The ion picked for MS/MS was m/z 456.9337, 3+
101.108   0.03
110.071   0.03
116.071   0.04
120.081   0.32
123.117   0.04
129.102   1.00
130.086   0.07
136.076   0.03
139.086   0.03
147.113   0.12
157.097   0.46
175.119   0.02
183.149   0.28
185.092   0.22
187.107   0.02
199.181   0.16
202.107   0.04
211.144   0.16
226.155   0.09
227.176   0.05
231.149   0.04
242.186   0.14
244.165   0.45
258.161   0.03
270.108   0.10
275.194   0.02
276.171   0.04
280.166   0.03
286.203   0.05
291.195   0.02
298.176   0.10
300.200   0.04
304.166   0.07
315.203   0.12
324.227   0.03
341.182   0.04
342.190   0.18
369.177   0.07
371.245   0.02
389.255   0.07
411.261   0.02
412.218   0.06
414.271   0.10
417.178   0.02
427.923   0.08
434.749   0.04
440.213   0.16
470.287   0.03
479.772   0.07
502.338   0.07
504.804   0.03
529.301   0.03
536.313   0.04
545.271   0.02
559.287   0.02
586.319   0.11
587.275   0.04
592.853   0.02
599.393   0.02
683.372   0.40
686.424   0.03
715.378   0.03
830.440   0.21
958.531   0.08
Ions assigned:
147.11: y1 +K
244.17: y2 +P
315.20: y3 +A
414.27: y4 +V
529.30: y5 +D
586.32: y6 +G
683.37: y7 +P
342.19: y7^2
830.44: y8 +F
958.53: y9 +K
479.77: y9^2
536.31: y10^2 +I
592.85: y11^2 +I
427.92: y12^3 +P
185.09: b2 +SP
298.18: b3 +I
411.26: b4 +I
686.42: b6 +KF
129.10: y1-18
130.09: y1-17
226.16: y2-18
280.17: b3-18
157.10: a2
183.15: int(PI-28)
199.18: int(II-28)
211.14: int(PI)
227.18: int(II)
242.19: int(IK)
270.11: int(PGD)
276.17: int(KF)
324.23: int(PII)
369.18: int(PGDV)
389.26: int(IKF)
417.18: int(FPGD)
440.21: int(PGDVA)
502.34: int(IIKF)
599.39: int(PIIKF)
101.11: K immonium
120.08: F immonium
What it could be:
* SPIIKFPGDVAPK, 99%
Mods: none | Formula: C65H105N15O17 | Calculated mass: 1367.7813 Da | Intensity explained: 87% | Bonds covered: 12 of 12 | Source protein: 72 kDa type IV collagenase (MMP2, P08253) | Position in protein: 32-44

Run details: Biological source: Homo sapiens. Recorded for this sample: strain: primary adipose-derived stem cells; medium: StemPro E8 serum- and albumin-free medium; time: 24 h preconditioning; method: nanoUPLC C18 reversed phase, Q Exactive Plus, positive mode, label-free. How were the ions fragmented? By HCD.